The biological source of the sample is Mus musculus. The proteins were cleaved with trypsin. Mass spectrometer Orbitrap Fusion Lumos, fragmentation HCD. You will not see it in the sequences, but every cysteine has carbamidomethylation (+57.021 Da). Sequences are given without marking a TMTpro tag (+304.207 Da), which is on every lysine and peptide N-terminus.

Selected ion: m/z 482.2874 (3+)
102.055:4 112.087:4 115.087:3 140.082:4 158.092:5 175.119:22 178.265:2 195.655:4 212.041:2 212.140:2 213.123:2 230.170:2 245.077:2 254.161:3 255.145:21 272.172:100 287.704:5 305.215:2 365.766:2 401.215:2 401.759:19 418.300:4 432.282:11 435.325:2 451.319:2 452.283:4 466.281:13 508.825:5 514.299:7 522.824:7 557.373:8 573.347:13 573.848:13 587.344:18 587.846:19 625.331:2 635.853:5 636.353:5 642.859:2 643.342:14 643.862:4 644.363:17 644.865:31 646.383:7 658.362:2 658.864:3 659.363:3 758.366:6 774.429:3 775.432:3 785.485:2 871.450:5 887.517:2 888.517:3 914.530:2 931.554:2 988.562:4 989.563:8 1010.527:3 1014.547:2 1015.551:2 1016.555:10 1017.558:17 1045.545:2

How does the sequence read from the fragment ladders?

The uncharged mass of the precursor at m/z 482.2874 (3+) is 1443.840 Da.

y ions in order from the C-terminus, measured from water plus a proton (19.018):
y1 175.119: +156.101 = R
y2 272.172: +97.053 = P
y3 401.215: +129.043 = E
y4 514.299: +113.084 = L/I
y5 643.342: +129.043 = E
y6 758.366: +115.024 = D
y7 871.450: +113.084 = L/I
From the last y ion to the whole peptide (MH+): 573.40 = a mass that would fit L/I + R, after taking off the terminal +304.21

b series (read from the N-terminus; start 1.007, a proton):
b1 418.300: +417.293 = L/I with the terminal +304.21
b(n) 931.554: +513.254 = a stretch of undetermined residues

Given the precursor mass, the b ion at 418.300 and the y ion at 871.450 break bonds that are 156.10 apart: R

Matched to IRIDELEPR, 1443.837 Da calc. Telling L from I takes more than these masses.

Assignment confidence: confident
Marked peaks:
- y_1, 175.12
- y_2, 272.17
- y_3, 401.22
- y_4, 514.30
- y_5, 643.34
- y_6, 758.37
- y_7, 871.45
- b_1, 418.30
- b_2^2, 287.70
- b_4^2, 401.76
- b_5, 931.55
- b_5^2, 466.28
- b_6^2, 522.82
- b_7^2, 587.34
- y_1-NH3, 158.09
- y_2-H2O, 254.16
- y_2-NH3, 255.15
- y_5-H2O, 625.33
- y_8-NH3, 1010.53
- b_2-NH3, 557.37
- b_4-NH3, 785.49
- b_5-NH3, 914.53
- int(DE), 245.08
- immonium E, 102.06
- immonium R-NH3, 112.09
- tag ion, 305.22
- b_7^2 iso1, 587.85